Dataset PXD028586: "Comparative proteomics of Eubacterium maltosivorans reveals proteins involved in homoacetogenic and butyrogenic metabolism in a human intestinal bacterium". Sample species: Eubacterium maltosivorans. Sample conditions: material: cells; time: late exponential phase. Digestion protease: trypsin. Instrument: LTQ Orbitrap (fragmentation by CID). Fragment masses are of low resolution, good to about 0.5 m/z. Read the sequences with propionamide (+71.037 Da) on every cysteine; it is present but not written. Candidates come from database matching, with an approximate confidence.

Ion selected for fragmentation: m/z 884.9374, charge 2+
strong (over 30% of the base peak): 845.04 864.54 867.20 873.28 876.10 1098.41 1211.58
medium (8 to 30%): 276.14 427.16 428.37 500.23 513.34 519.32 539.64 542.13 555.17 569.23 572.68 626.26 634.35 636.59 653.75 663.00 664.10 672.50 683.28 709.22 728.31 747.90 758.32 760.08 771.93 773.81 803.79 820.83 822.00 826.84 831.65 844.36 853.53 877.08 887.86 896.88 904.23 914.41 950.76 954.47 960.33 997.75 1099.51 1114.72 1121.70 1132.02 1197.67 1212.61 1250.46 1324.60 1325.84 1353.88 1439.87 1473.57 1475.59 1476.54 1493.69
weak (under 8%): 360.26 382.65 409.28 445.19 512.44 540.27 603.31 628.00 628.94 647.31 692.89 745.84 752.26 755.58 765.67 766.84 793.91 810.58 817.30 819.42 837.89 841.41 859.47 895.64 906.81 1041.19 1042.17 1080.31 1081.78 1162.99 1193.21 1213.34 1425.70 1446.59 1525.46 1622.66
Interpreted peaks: 276.14 [y2 +EK], 519.32 [y4 +KD], 634.35 [y5 +D], 1098.41 [y9], 1211.58 [y10 +L], 1324.60 [y11 +I], 663.00 [y11^2], 1439.87 [y12 +D], 445.19 [b4], 728.31 [b7 +ILG], 1250.46 [b11], 1493.69 [b13 +KD], 1622.66 [b14 +E], 427.16 [b4-H2O], 540.27 [b5-H2O], 873.28 [b8-H2O], 1475.59 [b13-H2O], 876.10 [p-H2O^2], 1099.51 [y9+i], 1212.61 [y10+i]
Leading candidate: EISDILGYMLDKDEK [near certain]
Formula: C77H125N17O28S
Calculated mass: 1767.8601 Da
Precursor mass error: +0.1 ppm
Backbone bonds with an ion: 9 of 14
From protein: Vitamin B12-dependent ribonucleotide reductase (CPZ25_002855, A0A4P9C4M6)